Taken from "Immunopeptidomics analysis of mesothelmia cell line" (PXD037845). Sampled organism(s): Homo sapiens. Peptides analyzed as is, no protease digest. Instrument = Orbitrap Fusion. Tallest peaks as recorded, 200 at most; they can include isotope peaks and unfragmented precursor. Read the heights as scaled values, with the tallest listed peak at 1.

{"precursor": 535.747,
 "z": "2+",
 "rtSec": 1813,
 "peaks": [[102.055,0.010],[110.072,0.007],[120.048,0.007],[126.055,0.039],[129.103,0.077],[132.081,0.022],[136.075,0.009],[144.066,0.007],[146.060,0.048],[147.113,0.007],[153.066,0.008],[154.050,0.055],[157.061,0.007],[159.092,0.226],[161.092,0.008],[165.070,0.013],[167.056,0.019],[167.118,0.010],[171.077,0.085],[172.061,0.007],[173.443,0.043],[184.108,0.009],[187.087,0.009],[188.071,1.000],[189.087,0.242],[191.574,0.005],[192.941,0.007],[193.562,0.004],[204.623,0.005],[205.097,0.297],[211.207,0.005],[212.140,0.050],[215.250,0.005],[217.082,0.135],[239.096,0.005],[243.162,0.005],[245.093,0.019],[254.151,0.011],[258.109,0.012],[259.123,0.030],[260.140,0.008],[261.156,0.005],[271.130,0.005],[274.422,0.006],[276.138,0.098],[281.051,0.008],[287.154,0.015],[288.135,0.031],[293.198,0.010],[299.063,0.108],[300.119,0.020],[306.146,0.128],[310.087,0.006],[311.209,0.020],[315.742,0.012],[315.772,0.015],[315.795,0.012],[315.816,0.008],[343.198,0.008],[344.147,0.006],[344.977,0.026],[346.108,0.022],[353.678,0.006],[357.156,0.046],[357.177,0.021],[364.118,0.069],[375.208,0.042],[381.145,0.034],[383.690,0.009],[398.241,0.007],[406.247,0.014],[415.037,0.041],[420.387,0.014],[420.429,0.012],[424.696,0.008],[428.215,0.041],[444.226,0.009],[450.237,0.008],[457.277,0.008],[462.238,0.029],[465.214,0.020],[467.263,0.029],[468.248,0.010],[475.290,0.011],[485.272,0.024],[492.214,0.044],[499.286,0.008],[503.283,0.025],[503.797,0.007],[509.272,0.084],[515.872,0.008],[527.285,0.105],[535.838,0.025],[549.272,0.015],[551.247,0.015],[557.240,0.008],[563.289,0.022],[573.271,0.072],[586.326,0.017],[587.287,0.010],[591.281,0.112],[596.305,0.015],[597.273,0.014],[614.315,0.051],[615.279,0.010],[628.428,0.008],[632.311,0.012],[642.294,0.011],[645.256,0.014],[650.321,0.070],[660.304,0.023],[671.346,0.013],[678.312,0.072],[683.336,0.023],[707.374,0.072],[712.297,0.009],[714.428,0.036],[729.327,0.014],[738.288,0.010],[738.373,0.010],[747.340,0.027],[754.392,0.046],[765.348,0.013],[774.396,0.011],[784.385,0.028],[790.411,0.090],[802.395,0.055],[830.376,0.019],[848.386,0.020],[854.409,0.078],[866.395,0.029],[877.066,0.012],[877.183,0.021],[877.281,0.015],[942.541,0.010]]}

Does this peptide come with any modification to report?
Yes, it has oxidation on M3.

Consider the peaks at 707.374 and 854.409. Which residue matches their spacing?
They sit 147.035 apart, and that matches methionine (M) with oxidation (residue mass 147.035).

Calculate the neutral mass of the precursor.
1069.479 Da [(m/z − 1.00728) × 2].

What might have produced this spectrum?
1) SEM[Oxidation]KVSSTW | firm, 99%

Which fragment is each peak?
y1: 205.097
a2: 189.087
immonium W: 159.092
b2: 217.082
y2: 306.146
b5: 591.281
b5-CH4SO: 527.285
y7-CH4SO: 790.411
y7: 854.409
b6: 678.312
y6: 707.374
b5-H2O: 573.271
a6: 650.321
b3: 364.118
b8-CH4SO: 802.395
b6-CH4SO: 614.315
b4: 492.214
int M[Oxidation]KV: 375.208
b4-CH4SO: 428.215
y2-H2O: 288.135
int M[Oxidation]KVS: 462.238
b8: 866.395
b7-H2O: 747.340
b6-H2O: 660.304
a5: 563.289
b3-H2O: 346.108
b3-CH4SO: 300.119
b8-H2O: 848.386
b7: 765.348
immonium E: 102.055
y1-H2O: 187.087
b8-H2O^2: 424.696